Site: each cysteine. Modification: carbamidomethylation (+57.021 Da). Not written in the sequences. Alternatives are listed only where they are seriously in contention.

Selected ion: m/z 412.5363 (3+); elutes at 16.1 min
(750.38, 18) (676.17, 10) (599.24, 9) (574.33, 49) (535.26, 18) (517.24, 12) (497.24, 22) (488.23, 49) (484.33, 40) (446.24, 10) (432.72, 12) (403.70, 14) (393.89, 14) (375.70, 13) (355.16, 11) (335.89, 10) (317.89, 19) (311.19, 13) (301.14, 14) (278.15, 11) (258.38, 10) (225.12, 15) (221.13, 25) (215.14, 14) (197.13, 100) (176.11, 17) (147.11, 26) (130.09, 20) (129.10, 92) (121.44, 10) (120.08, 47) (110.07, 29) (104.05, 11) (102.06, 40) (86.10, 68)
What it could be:
- ELENSKEQMK [confident]
Explained intensity: 49%
Bond coverage: 6 of 9
From protein: MlpA (BATR1942_06160, A0ABM5LWN6)
Assignments:
- L/I immonium, 86.10
- a1, 102.06
- M immonium, 104.05
- y1-H2O, 129.10
- y1-NH3, 130.09
- y1, 147.11
- a2, 215.14
- b2-H2O, 225.12
- y2, 278.15
- y6++, 375.70
- y7++, 432.72
- y8-H2O++, 488.23
- y8++, 497.24
- y4-H2O, 517.24
- y4, 535.26
- y6, 750.38

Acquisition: The sample was taken from Bacillus atrophaeus ATCC 9372. Conditions of this sample: strain: ATCC 9372; material: spores; extract: SDS-PAGE single band, trypsin digest. The sample was digested using trypsin. Data were collected on Q Exactive HF.